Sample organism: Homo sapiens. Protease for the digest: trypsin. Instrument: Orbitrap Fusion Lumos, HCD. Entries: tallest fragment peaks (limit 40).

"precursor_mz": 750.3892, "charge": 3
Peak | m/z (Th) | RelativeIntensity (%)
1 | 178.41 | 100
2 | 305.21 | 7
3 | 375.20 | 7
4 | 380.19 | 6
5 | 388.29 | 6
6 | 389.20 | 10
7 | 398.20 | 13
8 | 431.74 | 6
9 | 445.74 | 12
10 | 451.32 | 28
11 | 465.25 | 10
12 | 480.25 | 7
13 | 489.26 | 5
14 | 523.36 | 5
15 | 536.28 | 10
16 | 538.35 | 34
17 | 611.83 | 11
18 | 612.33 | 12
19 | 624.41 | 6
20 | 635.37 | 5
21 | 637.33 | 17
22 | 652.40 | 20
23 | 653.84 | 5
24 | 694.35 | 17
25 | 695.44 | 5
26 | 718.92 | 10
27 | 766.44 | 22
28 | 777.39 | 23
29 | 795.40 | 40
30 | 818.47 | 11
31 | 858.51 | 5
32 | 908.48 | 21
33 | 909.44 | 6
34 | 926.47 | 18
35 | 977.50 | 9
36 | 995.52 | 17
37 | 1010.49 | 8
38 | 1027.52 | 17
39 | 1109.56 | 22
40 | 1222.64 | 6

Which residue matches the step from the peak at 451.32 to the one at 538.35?
Measured gap 87.03 versus residue mass 87.03: a match to serine (S).

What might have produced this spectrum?
[TMTpro]-C[Carbamidomethyl]ATGTLSNLTC[Carbamidomethyl]NNSK[TMTpro]
Match confidence: 99%
Competing matches: none in contention

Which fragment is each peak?
451.32: y1 +K[TMTpro], 538.35: y2 +S, 652.40: y3 +N, 766.44: y4 +N, 926.47: y5 +C[Carbamidomethyl], 1027.52: y6 +T, 465.25: b1 +[TMTpro]-C[Carbamidomethyl], 536.28: b2 +A, 637.33: b3 +T, 694.35: b4 +G, 795.40: b5 +T, 908.48: b6 +L, 995.52: b7 +S, 1109.56: b8 +N, 1222.64: b9 +L, 635.37: y3-NH3, 909.44: y5-NH3, 1010.49: y6-NH3, 777.39: b5-H2O, 977.50: b7-H2O, 305.21: whole tag

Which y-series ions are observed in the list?
y1, y2, y3, y4, y5 and y6.

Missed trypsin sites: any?
No, none.